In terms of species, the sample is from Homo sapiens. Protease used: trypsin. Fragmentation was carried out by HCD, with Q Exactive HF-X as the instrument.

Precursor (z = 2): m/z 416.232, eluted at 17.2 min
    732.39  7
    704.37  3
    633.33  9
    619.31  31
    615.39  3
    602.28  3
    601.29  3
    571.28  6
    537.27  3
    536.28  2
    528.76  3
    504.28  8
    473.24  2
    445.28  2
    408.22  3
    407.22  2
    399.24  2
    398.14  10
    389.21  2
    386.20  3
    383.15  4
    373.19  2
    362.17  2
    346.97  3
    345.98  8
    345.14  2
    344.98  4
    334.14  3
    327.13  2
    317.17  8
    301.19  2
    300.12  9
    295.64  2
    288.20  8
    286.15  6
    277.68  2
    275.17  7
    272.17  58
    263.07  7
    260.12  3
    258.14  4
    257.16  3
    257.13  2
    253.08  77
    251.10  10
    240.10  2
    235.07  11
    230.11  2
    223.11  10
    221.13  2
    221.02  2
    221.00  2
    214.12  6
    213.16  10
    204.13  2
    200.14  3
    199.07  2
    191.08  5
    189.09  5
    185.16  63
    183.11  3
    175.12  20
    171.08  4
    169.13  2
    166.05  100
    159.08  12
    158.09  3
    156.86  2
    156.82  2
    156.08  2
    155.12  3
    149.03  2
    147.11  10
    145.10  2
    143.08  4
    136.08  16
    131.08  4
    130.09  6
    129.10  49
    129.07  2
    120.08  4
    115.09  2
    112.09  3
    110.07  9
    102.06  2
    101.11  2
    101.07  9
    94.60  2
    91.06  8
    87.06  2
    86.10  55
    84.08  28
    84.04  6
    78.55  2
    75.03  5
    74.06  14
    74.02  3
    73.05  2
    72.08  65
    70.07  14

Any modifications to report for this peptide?
No, none to report.

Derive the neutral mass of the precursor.
The expression (m/z − 1.00728) × 2 evaluates to 830.449 Da.

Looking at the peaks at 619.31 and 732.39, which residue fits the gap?
Taking the difference yields 113.08, in agreement with leucine or isoleucine (L/I), residue mass 113.08.

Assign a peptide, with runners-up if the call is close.
VIDTQQK
Reliability: 98%
Other candidates: none close

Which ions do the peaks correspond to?
- 72.08: immonium V
- 185.16: a2
- 86.10: immonium L/I
- 129.10: y1-H2O
- 619.31: y5
- 84.08: immonium K-NH3
- 74.06: immonium T
- 213.16: b2
- 147.11: y1
- 101.07: immonium Q
- 504.28: y4
- 275.17: y2
- 732.39: y6
- 84.04: immonium Q-NH3
- 130.09: y1-NH3
- 258.14: y2-NH3
- 601.29: y5-H2O
- 386.20: y3-NH3
- 602.28: y5-NH3
- 257.16: y2-H2O
- 101.11: immonium K

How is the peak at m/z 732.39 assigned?
Peak at m/z 732.39, assigned y6: the last 6 residues (IDTQQK), charge 1+.

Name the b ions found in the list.
b2.

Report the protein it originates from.
Prefoldin subunit 1 (PFDN1, O60925), residues 20 to 26.

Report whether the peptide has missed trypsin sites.
Missed sites: 0.